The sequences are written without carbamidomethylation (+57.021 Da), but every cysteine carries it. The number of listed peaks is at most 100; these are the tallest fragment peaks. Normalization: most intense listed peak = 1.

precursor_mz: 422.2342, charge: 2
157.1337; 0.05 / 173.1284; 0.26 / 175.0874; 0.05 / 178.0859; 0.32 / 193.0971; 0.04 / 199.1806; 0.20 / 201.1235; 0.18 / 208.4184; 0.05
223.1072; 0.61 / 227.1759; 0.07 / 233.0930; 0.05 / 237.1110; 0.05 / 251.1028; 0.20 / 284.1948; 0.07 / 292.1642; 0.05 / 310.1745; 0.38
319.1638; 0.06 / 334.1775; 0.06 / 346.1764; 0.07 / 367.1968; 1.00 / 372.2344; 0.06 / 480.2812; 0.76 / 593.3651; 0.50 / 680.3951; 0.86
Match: YSILGYK - 0.99
Modifications: none
Chemical formula: C41H62N8O11
Precursor error: +0.0 ppm
Intensity explained: 89%
Bond coverage: 5 of 6
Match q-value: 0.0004
Measured neutral mass: 842.454 Da
Order not shown by the fragments: Y6-K7
Matched peaks: int. SI-CO = 173.1284; int. IL-CO = 199.1806; int. SI = 201.1235; a(2) = 223.1072; int. IL = 227.1759; b(2)-H2O = 233.0930; b(2) = 251.1028; int. ILG = 284.1948; y(2)-H2O = 292.1642; y(2) = 310.1745; int. LGY = 334.1775; b(3)-H2O = 346.1764; y(3) = 367.1968; y(4) = 480.2812; y(5) = 593.3651; y(6) = 680.3951

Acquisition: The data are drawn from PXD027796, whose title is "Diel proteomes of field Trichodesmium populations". The sample: organism: Trichodesmium; material: colonies of mixed morphology; setting: open ocean surface, subtropical Atlantic; extract: SDS protein extract, tryptic digest. The sample was digested using trypsin. Acquisition instrument: Q Exactive HF.